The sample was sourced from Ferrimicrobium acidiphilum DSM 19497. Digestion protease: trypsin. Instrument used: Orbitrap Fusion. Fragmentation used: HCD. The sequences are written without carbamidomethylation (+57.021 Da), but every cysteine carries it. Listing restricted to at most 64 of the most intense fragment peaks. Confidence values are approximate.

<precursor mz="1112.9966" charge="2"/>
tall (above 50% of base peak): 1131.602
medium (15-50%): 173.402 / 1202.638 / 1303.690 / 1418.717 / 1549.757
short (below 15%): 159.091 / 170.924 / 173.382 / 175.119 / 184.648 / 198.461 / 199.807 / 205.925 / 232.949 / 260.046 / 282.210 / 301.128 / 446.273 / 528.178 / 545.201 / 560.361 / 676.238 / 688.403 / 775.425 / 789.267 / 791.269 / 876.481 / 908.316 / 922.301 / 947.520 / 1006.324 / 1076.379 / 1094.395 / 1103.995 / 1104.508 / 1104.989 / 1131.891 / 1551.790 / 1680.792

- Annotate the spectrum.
  159.09,immonium W
175.12,y1
301.13,b2
446.27,y4
528.18,b4-NH3
545.20,b4
676.24,b5
688.40,y6
775.43,y7
789.27,b6-H2O
876.48,y8
922.30,b7
947.52,y9
1006.32,b8-NH3
1076.38,b9-H2O
1094.40,b9
1104.00,precursor-H2O 2+
1131.60,y11
1202.64,y12
1303.69,y13
1418.72,y14
1549.76,y15
1680.79,y16

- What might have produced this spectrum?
  - WNDEMMDTAPSATSELSALR [confident, 99%]

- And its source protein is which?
  Uncharacterized protein (FEAC_10390, A0A0D8FVY0), residues 67 to 86.

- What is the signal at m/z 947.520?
  At m/z 947.520 the ion is y9, which denotes the last 9 residues (ATSELSALR), charge 1+.